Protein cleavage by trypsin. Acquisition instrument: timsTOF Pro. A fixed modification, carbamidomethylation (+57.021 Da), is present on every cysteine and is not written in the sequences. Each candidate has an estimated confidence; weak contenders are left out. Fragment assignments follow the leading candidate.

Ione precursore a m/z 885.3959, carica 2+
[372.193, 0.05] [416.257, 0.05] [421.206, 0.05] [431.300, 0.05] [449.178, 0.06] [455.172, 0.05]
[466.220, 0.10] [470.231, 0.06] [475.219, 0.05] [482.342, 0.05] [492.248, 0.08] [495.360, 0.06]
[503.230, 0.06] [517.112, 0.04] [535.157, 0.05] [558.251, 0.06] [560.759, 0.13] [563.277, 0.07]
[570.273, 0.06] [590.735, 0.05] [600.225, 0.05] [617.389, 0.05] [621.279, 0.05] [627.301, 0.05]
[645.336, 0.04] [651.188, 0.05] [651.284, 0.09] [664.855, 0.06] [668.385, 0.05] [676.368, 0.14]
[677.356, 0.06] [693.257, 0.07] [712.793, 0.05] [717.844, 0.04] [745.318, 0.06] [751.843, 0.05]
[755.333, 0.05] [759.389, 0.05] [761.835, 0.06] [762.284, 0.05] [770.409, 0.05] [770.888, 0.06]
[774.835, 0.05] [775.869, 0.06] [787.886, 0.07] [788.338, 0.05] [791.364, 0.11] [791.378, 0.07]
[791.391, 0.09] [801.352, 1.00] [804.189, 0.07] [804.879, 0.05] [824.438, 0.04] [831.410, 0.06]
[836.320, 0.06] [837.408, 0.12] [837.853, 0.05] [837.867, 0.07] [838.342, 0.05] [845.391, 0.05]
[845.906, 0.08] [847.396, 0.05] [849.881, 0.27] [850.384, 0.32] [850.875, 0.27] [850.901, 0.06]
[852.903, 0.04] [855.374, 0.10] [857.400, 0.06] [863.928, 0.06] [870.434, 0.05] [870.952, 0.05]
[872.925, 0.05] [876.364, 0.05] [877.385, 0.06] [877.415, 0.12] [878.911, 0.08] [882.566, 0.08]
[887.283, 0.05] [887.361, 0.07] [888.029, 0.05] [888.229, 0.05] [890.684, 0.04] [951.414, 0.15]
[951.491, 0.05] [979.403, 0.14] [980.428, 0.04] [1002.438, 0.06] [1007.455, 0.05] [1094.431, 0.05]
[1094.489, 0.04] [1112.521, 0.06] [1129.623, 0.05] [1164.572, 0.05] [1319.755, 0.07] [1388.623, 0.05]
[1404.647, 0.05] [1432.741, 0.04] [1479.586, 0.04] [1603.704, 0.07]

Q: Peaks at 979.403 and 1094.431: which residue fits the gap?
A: With a residue mass of 115.027, aspartate (D) matches the gap of 115.028.

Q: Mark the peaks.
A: {"421.206": "internal PPPE", "492.248": "b5", "563.277": "b6", "651.284": "y5", "676.368": "b7", "791.391": "b8", "801.352": "y14^2", "849.881": "y15^2", "850.384": "y15^2 iso1", "951.414": "b9", "979.403": "y8", "1094.431": "y9"}

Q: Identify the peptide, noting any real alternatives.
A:
1. APPPEALDCPACCLAK 0.99

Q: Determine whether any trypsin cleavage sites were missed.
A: No missed sites.

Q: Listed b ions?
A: b5, b6, b7, b8 and b9.

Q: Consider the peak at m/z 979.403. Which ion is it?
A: m/z 979.403 is identified as y8, representing the last 8 residues (CPACCLAK), charge 1+.

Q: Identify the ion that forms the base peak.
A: Ion y14^2 is the peak at m/z 801.352: the last 14 residues (PPEALDCPACCLAK), charge 2+.